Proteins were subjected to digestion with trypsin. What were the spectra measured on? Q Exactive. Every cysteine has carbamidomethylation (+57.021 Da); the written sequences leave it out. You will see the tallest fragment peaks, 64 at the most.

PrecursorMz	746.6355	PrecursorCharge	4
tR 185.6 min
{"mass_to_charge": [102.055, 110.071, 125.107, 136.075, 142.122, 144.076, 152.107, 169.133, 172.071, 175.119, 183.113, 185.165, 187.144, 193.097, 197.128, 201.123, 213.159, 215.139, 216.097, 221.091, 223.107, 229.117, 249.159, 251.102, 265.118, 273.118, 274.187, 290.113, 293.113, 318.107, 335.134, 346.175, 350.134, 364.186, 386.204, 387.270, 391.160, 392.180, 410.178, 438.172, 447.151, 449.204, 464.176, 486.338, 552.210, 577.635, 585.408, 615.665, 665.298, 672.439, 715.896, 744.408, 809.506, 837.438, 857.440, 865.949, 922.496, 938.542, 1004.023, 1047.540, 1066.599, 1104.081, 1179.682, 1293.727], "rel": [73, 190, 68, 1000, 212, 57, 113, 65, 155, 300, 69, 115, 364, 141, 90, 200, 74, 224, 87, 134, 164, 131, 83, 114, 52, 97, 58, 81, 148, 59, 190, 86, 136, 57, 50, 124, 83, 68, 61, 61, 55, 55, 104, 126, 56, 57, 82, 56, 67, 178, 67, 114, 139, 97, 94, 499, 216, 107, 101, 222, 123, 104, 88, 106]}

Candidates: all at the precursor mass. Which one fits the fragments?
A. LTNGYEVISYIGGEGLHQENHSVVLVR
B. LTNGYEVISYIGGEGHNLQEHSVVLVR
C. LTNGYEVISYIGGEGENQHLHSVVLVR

B = LTNGYEVISYIGGEGHNLQEHSVVLVR.

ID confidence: 99%
Ion assignments: y1 at 175.119; y2 at 274.187; y3 at 387.270; y4 at 486.338; y5 at 585.408; y6 at 672.439; y7 at 809.506; y8 at 938.542; y9 at 1066.599; y10 at 1179.682; y11 at 1293.727; y12^2 at 715.896; y13^2 at 744.408; y15^2 at 837.438; y16^2 at 865.949; y16^3 at 577.635; y17^2 at 922.496; y18^2 at 1004.023; y19^2 at 1047.540; y20^2 at 1104.081; b2 at 215.139; b4 at 386.204; y16-17^2 at 857.440; b2-18 at 197.128; a2 at 187.144; internal NG-28 at 144.076; internal NG at 172.071; internal IS-18 at 183.113; internal VI-28 at 185.165; internal GY-28 at 193.097; internal IS at 201.123; internal VI at 213.159; internal TN at 216.097; internal GY at 221.091; internal SY-28 at 223.107; internal EV at 229.117; internal SY at 251.102; internal YE-28 at 265.118; internal TNG at 273.118; internal YE at 293.113; internal NGY at 335.134; internal ISY-18 at 346.175; internal GYE at 350.134; internal ISY at 364.186; internal YEV at 392.180; internal EGHN at 438.172; internal GYEV at 449.204; internal NGYE at 464.176; imm E at 102.055; imm H at 110.071; imm Y at 136.075